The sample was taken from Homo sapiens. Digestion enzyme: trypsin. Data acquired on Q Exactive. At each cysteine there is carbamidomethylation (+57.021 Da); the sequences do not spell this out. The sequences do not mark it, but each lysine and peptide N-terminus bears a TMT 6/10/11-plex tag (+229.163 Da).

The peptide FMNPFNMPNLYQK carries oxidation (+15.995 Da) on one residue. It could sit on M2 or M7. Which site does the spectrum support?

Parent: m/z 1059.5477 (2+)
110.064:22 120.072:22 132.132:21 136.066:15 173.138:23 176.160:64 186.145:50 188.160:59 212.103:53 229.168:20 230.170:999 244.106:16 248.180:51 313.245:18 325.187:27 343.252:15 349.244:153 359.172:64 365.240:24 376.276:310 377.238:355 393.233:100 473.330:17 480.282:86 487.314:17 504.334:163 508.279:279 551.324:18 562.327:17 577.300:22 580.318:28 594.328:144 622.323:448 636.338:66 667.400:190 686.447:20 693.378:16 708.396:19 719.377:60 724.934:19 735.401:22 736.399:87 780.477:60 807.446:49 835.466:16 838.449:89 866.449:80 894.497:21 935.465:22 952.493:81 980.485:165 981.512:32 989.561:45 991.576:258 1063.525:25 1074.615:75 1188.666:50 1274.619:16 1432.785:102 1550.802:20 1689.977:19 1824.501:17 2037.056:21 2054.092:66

For b2 at 508.279, b3 at 622.323 and b6 at 980.485, M7 gives a match and placement on M2 gives none. Result: site M7, FMNPFNM[Oxidation]PNLYQK.

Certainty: very high, 99%
Peaks accounted for: tag ion 230.17; b3 622.32; b1 377.24; y1 376.28; b2 508.28; y6 991.58; y3 667.40; b6 980.49; y2 504.33; a1 349.24; a3 594.33; y10-CH4SO 1432.79; a5 838.45; a2 480.28; a6 952.49; b5 866.45; y7-CH4SO 1074.62; int NPF 359.17; y4 780.48; b4 719.38; int NP 212.10; y8-CH4SO 1188.67; int PNL 325.19; b7-CH4SO 1063.53; b9-CH4SO 1274.62